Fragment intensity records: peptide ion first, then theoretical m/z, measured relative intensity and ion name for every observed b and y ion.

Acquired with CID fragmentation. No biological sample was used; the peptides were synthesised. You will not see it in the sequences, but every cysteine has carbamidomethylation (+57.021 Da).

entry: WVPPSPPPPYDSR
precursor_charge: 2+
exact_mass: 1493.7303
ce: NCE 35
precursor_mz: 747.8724
ions:
  262.15: 1  # y2
  286.15: 1  # b2
  377.18: 1  # y3
  383.21: 1  # b3
  416.20: 1  # y7 2+
  464.73: 1  # y8 2+
  480.26: 1  # b4
  540.24: 1  # y4
  556.77: 1  # y10 2+
  567.29: 1  # b5
  605.30: 100  # y11 2+
  637.29: 1  # y5
  654.83: 1  # y12 2+
  664.35: 1  # b6
  734.35: 1  # y6
  761.40: 1  # b7
  831.40: 1  # y7
  858.45: 1  # b8
  928.45: 2  # y8
  955.50: 1  # b9
  1015.48: 1  # y9
  1112.54: 1  # y10
  1209.59: 1  # y11
  1233.59: 1  # b11
  1320.63: 1  # b12

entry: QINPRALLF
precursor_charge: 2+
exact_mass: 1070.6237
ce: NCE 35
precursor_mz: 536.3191
ions:
  166.09: 41  # y1
  242.15: 25  # b2
  279.17: 53  # y2
  305.18: 1  # b5 2+
  310.20: 2  # y5 2+
  356.19: 15  # b3
  358.73: 4  # y6 2+
  392.25: 4  # y3
  397.24: 25  # b7 2+
  415.75: 14  # y7 2+
  453.25: 6  # b4
  453.78: 100  # b8 2+
  463.29: 18  # y4
  609.35: 3  # b5
  619.39: 6  # y5
  680.38: 3  # b6
  716.45: 69  # y6
  793.47: 41  # b7
  830.49: 88  # y7
  906.55: 35  # b8
  943.57: 2  # y8

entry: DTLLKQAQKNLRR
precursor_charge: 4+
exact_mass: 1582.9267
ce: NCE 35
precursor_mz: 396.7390
ions:
  111.08: 1  # y2 3+
  166.11: 1  # y2 2+
  175.12: 1  # y1
  217.08: 5  # b2
  222.66: 1  # y3 2+
  272.17: 1  # y6 3+
  279.68: 1  # y4 2+
  286.18: 1  # b5 2+
  295.85: 1  # y7 3+
  330.17: 1  # b3
  331.22: 1  # y2
  338.54: 2  # y8 3+
  342.87: 6  # b9 3+
  343.72: 2  # y5 2+
  350.21: 1  # b6 2+
  381.24: 18  # y9 3+
  385.72: 2  # b7 2+
  407.75: 3  # y6 2+
  418.93: 47  # y10 3+
  443.25: 4  # b4
  443.27: 4  # y7 2+
  444.30: 2  # y3
  456.62: 100  # y11 3+
  490.31: 5  # y12 3+
  507.30: 10  # y8 2+
  558.35: 1  # y4
  571.34: 4  # b5
  571.35: 4  # y9 2+
  627.89: 1  # y10 2+
  684.43: 1  # y11 2+
  686.44: 1  # y5
  699.40: 1  # b6
  705.41: 1  # b12 2+
  770.44: 1  # b7
  814.50: 1  # y6
  1026.59: 1  # b9

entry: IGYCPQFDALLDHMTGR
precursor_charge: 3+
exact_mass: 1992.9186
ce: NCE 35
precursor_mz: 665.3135
ions:
  232.14: 1  # y2
  301.15: 2  # y5 2+
  333.19: 1  # y3
  334.18: 5  # b3
  358.66: 1  # y6 2+
  415.20: 1  # y7 2+
  464.23: 3  # y4
  494.21: 7  # b4
  507.26: 4  # y9 2+
  564.78: 1  # y10 2+
  591.26: 2  # b5
  601.29: 5  # y5
  638.31: 10  # y11 2+
  702.34: 2  # y12 2+
  716.31: 4  # y6
  719.32: 1  # b6
  750.87: 100  # y13 2+
  765.86: 1  # b13 2+
  829.40: 3  # y7
  830.88: 31  # y14 2+
  831.38: 31  # b14 2+
  866.39: 1  # b7
  881.90: 1  # b15 2+
  910.41: 1  # b16 2+
  912.41: 11  # y15 2+
  940.92: 26  # y16 2+
  942.48: 17  # y8
  981.41: 2  # b8
  1013.52: 2  # y9
  1052.45: 1  # b9
  1128.55: 1  # y10
  1165.53: 1  # b10
  1275.61: 1  # y11
  1278.62: 1  # b11
  1393.65: 1  # b12
  1403.67: 1  # y12
  1500.73: 1  # y13

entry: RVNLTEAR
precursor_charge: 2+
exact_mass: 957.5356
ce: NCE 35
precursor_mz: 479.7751
ions:
  175.12: 10  # y1
  238.63: 1  # y4 2+
  242.16: 1  # b4 2+
  246.16: 84  # y2
  256.18: 1  # b2
  292.68: 1  # b5 2+
  295.17: 1  # y5 2+
  352.19: 1  # y6 2+
  357.20: 1  # b6 2+
  370.22: 2  # b3
  375.20: 1  # y3
  392.72: 1  # b7 2+
  401.72: 1  # y7 2+
  476.25: 1  # y4
  483.30: 1  # b4
  584.35: 6  # b5
  589.33: 2  # y5
  703.37: 6  # y6
  713.39: 100  # b6
  784.43: 13  # b7
  802.44: 10  # y7

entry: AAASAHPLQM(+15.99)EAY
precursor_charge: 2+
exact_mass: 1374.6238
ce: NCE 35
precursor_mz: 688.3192
ions:
  214.12: 1  # b3
  253.12: 1  # y2
  255.13: 1  # b6 2+
  301.15: 1  # b4
  372.19: 1  # b5
  382.16: 1  # y3
  497.74: 2  # b10 2+
  509.25: 4  # b6
  529.20: 4  # y4
  562.26: 33  # b11 2+
  581.76: 1  # y10 2+
  597.78: 100  # b12 2+
  606.30: 1  # b7
  617.28: 3  # y11 2+
  652.80: 1  # y12 2+
  657.25: 3  # y5
  719.38: 6  # b8
  770.34: 1  # y6
  847.44: 9  # b9
  867.39: 4  # y7
  994.48: 5  # b10
  1004.45: 2  # y8
  1075.49: 1  # y9
  1123.52: 6  # b11
  1162.52: 2  # y10
  1194.56: 3  # b12
  1233.56: 1  # y11